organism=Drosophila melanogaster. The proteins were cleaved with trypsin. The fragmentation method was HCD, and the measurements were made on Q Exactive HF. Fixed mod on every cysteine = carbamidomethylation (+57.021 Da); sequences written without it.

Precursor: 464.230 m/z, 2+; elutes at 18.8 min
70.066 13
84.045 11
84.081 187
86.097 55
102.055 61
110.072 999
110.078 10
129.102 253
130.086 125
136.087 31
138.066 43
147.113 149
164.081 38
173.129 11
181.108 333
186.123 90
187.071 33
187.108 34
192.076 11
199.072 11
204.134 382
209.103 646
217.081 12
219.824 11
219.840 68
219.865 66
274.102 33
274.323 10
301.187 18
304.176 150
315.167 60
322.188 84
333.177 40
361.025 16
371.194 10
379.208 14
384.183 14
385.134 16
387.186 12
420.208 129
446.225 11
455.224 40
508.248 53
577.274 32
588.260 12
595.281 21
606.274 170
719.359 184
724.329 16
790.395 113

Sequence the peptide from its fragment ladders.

The precursor has m/z 464.230 and charge 2+, which gives a neutral mass of 926.445 Da.

y series | from C-terminus | start H2O + H+ (19.018):
y1 147.113: +128.095 = K
y2 204.134: +57.021 = G
y3 333.177: +129.043 = E
y4 420.208: +87.031 = S
y(n) 606.274: +186.066 = a gap, perhaps W, or A + D, or E + G
y(n) 719.359: +113.085 = L/I
y(n) 790.395: +71.036 = A
Delta (MH+ - last y): 137.06 = H

For the b series, read from the N-terminus and start from a proton (1.007):
b2 209.103: +208.096 = a gap, perhaps A + H
b3 322.188: +113.085 = L/I
b4 379.208: +57.020 = G
b5 508.248: +129.040 = E
b6 595.281: +87.033 = S
b7 724.329: +129.048 = E
The whole peptide (MH+ - H2O) lies 185.11 above the last b ion, matching a gap, perhaps G + K

The match is the peptide HAIGESEGK. Its calculated mass is 926.446 Da. Telling L from I takes more than these masses.

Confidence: secure
Fragment assignments: [(110.07, "Imm-H"), (209.10, "b2"), (204.13, "y2"), (181.11, "a2"), (129.10, "y1-H2O"), (84.08, "Imm-K-NH3"), (719.36, "y7"), (606.27, "y6"), (304.18, "b3-H2O"), (147.11, "y1"), (420.21, "y4"), (130.09, "y1-NH3"), (790.40, "y8"), (186.12, "y2-H2O"), (322.19, "b3"), (102.06, "Imm-E"), (315.17, "y3-H2O"), (86.10, "Imm-L/I"), (508.25, "b5"), (455.22, "precursor-H2O^2+"), (333.18, "y3"), (187.11, "y2-NH3"), (187.07, "internal GE"), (274.10, "internal GES"), (577.27, "b6-H2O"), (595.28, "b6"), (724.33, "b7"), (379.21, "b4"), (588.26, "y6-H2O"), (217.08, "internal ES"), (387.19, "y8-NH3^2+"), (199.07, "internal ES-H2O"), (84.05, "Imm-E-H2O"), (371.19, "internal AIGE")]